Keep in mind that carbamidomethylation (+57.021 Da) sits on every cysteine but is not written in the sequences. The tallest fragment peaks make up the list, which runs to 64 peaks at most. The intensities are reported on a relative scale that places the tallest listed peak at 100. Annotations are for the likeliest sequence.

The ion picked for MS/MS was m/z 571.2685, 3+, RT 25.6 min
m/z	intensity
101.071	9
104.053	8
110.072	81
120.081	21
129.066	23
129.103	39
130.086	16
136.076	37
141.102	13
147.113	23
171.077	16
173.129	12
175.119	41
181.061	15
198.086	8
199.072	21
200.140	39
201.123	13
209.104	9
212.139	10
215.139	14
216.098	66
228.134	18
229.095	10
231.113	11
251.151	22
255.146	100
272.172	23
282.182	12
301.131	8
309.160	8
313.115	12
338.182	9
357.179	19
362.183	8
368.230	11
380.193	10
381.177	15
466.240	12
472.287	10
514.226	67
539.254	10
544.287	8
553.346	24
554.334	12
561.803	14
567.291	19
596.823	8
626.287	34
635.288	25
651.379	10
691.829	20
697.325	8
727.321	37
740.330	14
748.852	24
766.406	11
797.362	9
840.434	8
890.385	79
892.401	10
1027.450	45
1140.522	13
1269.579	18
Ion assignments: 175.119 [y(1)]; 338.182 [y(2)]; 466.240 [y(4)]; 567.291 [y(5)]; 727.321 [y(6)]; 890.385 [y(7)]; 1027.450 [y(8)]; 514.226 [y(8)++]; 1140.522 [y(9)]; 1269.579 [y(10)]; 635.288 [y(10)++]; 691.829 [y(11)++]; 748.852 [y(12)++]; 216.098 [b(2)]; 626.287 [y(10)-H2O++]; 740.330 [y(12)-NH3++]; 797.362 [y(13)-NH3++]; 198.086 [b(2)-H2O]; 199.072 [b(2)-NH3]; 313.115 [b(3)-NH3]; 101.071 [int GA-CO]; 129.066 [int GA]; 200.140 [int NI-CO]; 228.134 [int NI]; 229.095 [int NN]; 251.151 [int LH]; 301.131 [int HY]; 357.179 [int NIE]; 362.183 [int ELH-H2O]; 380.193 [int ELH]; 110.072 [immonium H]; 136.076 [immonium Y]
Hits: {"TNNIELHYCTGAYR": "99%"}
Modified residues: only the fixed ones; Elemental formula: C73H110N22O24S; Calculated mass: 1710.7784 Da; Matched intensity: 62%; Backbone bonds with an ion: 11 of 13; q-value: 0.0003; Taxon: Homo sapiens; Observed mass: 1710.784 Da; Residues whose order the peaks leave open: T1-N2, G11-A12

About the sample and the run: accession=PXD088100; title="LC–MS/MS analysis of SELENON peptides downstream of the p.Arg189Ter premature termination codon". Material from Homo sapiens was analysed. Conditions of this sample: strain: HEK293; material: cultured cells; genotype: expressing SELENON R189* nonsense variant (FLAG-tagged); treatment: sodium selenite; dose: 1 µM; extract: whole-cell lysate, gel-separated. The enzyme used for digestion was trypsin. How were the spectra acquired? On Q Exactive, using HCD.